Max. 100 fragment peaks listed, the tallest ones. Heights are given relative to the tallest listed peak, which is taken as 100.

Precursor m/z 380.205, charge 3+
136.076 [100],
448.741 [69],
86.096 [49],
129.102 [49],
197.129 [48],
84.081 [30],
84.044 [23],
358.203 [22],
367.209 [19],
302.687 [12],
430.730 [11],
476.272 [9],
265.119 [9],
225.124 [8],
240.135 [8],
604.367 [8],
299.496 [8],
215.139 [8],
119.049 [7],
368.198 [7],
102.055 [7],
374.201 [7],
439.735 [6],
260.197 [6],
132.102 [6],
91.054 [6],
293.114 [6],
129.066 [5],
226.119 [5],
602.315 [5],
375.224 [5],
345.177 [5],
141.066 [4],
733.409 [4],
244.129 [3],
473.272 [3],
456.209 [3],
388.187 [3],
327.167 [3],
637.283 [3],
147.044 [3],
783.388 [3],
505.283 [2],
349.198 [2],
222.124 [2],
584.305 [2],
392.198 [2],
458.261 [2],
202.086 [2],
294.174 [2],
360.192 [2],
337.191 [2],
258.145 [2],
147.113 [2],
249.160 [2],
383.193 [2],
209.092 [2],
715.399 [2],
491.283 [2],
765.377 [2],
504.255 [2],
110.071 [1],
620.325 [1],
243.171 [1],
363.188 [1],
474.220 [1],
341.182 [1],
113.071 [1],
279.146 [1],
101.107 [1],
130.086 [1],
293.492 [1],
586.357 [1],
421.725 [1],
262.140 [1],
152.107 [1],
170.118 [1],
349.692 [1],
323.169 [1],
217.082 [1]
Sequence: ELYEKTDKL
How sure: 99%
Not ruled out: -
Elemental formula: C51H83N11O18
Share of listed intensity explained: 67%
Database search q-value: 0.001
From protein: Tetratricopeptide repeat protein 1 (TTC1, Q99614)
Residues the ladder does not order: none
Identified fragments: immonium E-H2O (84.04), immonium K-NH3 (84.08), immonium L/I (86.10), immonium K (101.11), a1 (102.06), y1 (132.10), immonium Y (136.08), a2 (215.14), TD internal (217.08), b2-H2O (225.12), EK-H2O internal (240.14), y2-NH3 (243.17), DK internal (244.13), EK internal (258.15), y2 (260.20), YE-CO internal (265.12), YE internal (293.11), y5-NH3++ (294.17), y7+++ (299.50), y5++ (302.69), b5-H2O++ (323.17), KTD-H2O internal (327.17), y8+++ (337.19), KTD internal (345.18), y6++ (367.21), precursor-H2O+++ (374.20), y3 (375.22), b3-H2O (388.19), y7-H2O++ (439.74), y7++ (448.74), y4-H2O (458.26), KTDK internal (473.27), EKTD internal (474.22), y4 (476.27), b8++ (504.26), y8++ (505.28), y5-H2O (586.36), y5 (604.37), y6-H2O (715.40), y6 (733.41)

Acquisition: Material from Homo sapiens was analysed. Experimental condition: run type: fraction series; strain: SK-N-MC expressing HLA-A*02:01; material: cells; health: Ewing sarcoma; treatment: interferon gamma; dose: 100 IU/mL; time: 24 h; extract: HLA class I peptides (bb7.2 immunoprecipitation); fraction: 4. Digestion protocol: none (no protease). Mass spectrometer Orbitrap Fusion, fragmentation HCD.